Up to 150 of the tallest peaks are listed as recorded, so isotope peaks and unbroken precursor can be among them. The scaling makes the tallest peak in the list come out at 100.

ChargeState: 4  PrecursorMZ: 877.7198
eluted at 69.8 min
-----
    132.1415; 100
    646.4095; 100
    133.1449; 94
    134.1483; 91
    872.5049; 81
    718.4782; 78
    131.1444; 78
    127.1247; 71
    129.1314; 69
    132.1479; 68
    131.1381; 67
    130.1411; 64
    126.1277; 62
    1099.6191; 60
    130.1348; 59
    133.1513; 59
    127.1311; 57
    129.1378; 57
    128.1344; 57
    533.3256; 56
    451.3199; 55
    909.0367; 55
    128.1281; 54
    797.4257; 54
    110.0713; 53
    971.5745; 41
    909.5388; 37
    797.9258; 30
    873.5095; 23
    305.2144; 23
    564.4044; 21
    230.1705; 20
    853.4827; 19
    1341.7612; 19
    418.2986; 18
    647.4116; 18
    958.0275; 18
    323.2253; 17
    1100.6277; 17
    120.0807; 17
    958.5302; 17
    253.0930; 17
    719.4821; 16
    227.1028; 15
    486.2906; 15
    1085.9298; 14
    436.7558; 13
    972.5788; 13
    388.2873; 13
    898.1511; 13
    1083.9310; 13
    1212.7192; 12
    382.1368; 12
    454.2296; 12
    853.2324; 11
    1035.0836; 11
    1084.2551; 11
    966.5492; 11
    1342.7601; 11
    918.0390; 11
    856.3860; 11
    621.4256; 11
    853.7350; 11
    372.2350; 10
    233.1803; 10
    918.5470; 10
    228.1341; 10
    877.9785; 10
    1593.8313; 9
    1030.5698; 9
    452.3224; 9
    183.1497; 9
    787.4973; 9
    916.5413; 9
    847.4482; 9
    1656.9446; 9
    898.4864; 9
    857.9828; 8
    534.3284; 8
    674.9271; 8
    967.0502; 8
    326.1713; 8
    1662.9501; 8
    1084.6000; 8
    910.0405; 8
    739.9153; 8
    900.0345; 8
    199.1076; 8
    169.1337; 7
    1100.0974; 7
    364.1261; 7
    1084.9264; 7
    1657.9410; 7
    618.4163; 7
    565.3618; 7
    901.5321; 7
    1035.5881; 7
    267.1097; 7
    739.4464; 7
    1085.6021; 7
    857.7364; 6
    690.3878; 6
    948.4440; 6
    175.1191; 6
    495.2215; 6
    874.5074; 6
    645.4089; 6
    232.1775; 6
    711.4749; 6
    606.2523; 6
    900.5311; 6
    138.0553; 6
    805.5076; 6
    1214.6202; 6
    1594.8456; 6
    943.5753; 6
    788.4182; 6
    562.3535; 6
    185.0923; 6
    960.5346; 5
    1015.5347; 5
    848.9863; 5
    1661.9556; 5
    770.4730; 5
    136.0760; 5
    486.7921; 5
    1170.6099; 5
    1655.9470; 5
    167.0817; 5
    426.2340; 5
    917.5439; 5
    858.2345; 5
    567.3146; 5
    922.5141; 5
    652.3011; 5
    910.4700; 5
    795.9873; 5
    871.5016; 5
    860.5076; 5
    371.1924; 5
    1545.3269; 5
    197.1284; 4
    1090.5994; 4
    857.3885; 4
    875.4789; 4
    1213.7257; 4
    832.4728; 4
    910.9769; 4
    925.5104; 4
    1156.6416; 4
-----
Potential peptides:
* [TMTpro]-IDLPEVQIEHDPELEK[TMTpro]ES[Phospho]PGLK[TMTpro] 0.90
Chemical formula: C135[13C]21H255N30[15N]6O51P | Calculated mass: 3506.8731 Da | Precursor mass error: -6.6 ppm | Intensity explained: 80% | Protein match: Zinc finger protein 638 (ZNF638, Q14966) | Protein positions: 1083-1104 | Observed mass: 3506.850 Da
Explained peaks: 110.07 -> imm(H) | 126.13 -> reporter ion | 127.12 -> reporter ion | 127.13 -> reporter ion | 128.13 -> reporter ion | 128.13 -> reporter ion | 129.13 -> reporter ion | 129.14 -> reporter ion | 130.13 -> reporter ion | 130.14 -> reporter ion | 131.14 -> reporter ion | 131.14 -> reporter ion | 132.14 -> reporter ion | 132.15 -> reporter ion | 133.14 -> reporter ion | 133.15 -> reporter ion | 134.15 -> reporter ion | 199.11 -> int(PE-CO) | 227.10 -> int(PE) | 228.13 -> int(VQ) | 253.09 -> int(HD) | 267.11 -> int(EH) | 305.21 -> cleaved tag | 326.17 -> int(DLP) | 364.13 -> int(EHD-H2O) | 371.19 -> int(QIE) | 382.14 -> int(EHD) | 418.30 -> b1 | 451.32 -> y1 | 452.32 -> y1 isotope | 454.23 -> int(PEVQ) | 495.22 -> int(IEHD) | 533.33 -> b2 | 534.33 -> b2 isotope | 562.35 -> int(EK[TMTpro]) | 564.40 -> y2 | 567.31 -> int(PEVQI) | 618.42 -> a3 | 621.43 -> y3 | 646.41 -> b3 | 647.41 -> b3 isotope | 674.93 -> y7-H3PO4 2+ | 718.48 -> y4 | 719.48 -> y4 isotope | 739.45 -> y8-H3PO4 2+ | 739.92 -> b10 2+ | 787.50 -> y5-H3PO4 | 788.42 -> b11-H2O 2+ | 795.99 -> y9-H3PO4 2+ | 797.43 -> b11 2+ | 797.93 -> b11 2+ isotope | 853.23 -> precursor-H3PO4 4+ | 853.48 -> precursor-H3PO4 4+ isotope | 853.74 -> precursor-H3PO4 4+ 2nd isotope | 860.51 -> y10-H3PO4 2+ | 872.50 -> b5 | 873.51 -> b5 isotope | 874.51 -> b5 2nd isotope | 901.53 -> int(PELEK[TMTpro]) | 909.04 -> y11-H3PO4 2+ | 909.54 -> y11-H3PO4 2+ isotope | 910.04 -> y11-H3PO4 2+ 2nd isotope | 910.47 -> b13 2+ | 910.98 -> b13 2+ isotope | 916.54 -> y6-H3PO4 | 917.54 -> y6-H3PO4 isotope | 943.58 -> a6 | 958.03 -> y11 2+ | 958.53 -> y11 2+ isotope | 966.55 -> y12-H3PO4 2+ | 967.05 -> y12-H3PO4 2+ isotope | 971.57 -> b6 | 972.58 -> b6 isotope | 1015.53 -> y12 2+ | 1030.57 -> int(PELEK[TMTpro]E) | 1035.08 -> y13-H3PO4 2+ | 1035.59 -> y13-H3PO4 2+ isotope | 1212.72 -> b8 | 1213.73 -> b8 isotope | 1341.76 -> b9 | 1342.76 -> b9 isotope | 1593.83 -> b11 | 1594.85 -> b11 isotope

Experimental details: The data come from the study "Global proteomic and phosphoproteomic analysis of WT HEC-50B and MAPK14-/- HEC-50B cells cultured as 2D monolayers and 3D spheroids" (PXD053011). The biological source of the sample is Homo sapiens. Sample details: strain: HEC-50B; material: cells; time: 12 days culture; extract: phosphopeptides (Fe-NTA enrichment); mixed conditions: wild type and MAPK14 knockout, 2D monolayer and 3D spheroid; fraction: 3. The enzyme used for digestion was trypsin. Fragmentation by HCD; spectra measured on Orbitrap Exploris 480.